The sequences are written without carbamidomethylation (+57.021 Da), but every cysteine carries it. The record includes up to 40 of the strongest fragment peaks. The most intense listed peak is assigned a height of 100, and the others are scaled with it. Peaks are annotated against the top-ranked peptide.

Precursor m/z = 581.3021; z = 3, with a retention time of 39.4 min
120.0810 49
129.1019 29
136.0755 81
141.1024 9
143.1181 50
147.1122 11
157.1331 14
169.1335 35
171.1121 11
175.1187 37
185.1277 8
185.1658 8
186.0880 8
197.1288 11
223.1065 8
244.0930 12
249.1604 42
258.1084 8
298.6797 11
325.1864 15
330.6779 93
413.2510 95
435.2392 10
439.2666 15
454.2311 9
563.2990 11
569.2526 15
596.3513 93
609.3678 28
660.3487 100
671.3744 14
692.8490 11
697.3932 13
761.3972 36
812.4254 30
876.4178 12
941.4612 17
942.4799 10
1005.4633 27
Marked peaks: 175.12: y1 +R, 435.24: y3 +LM[+15.9949], 563.30: y4 +Q, 660.35: y5 +P, 330.68: y5^2, 761.40: y6 +T, 876.42: y7 +D, 1005.46: y8 +E, 171.11: b2 +GL, 413.25: b3 +K[+114.0429], 609.37: b5 +PV, 596.35: y5-CH4SO, 298.68: y5-CH4SO^2, 697.39: y6-CH4SO, 812.43: y7-CH4SO, 941.46: y8-CH4SO, 143.12: a2, 169.13: PV-CO internal, 197.13: PV internal, 258.11: QE internal, 325.19: PVQ internal, 439.27: K[+114.0429]PV internal, 454.23: PVQE internal, 569.25: PVQED internal
Putative IDs:
#1 GLK[+114.0429]PVQEDTPQLM[+15.9949]R (almost certain)
Precursor error: +0.9 ppm | Intensity explained: 71% | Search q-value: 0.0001 | Protein match: Ras association domain-containing protein 2 (Rassf2, Q8BMS9) | Position in protein: 129-142 | Measured neutral mass: 1740.884 Da

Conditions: The biological material was derived from Mus musculus. Protein cleavage by trypsin. The measurements used Q Exactive as the mass spectrometer and HCD for fragmentation.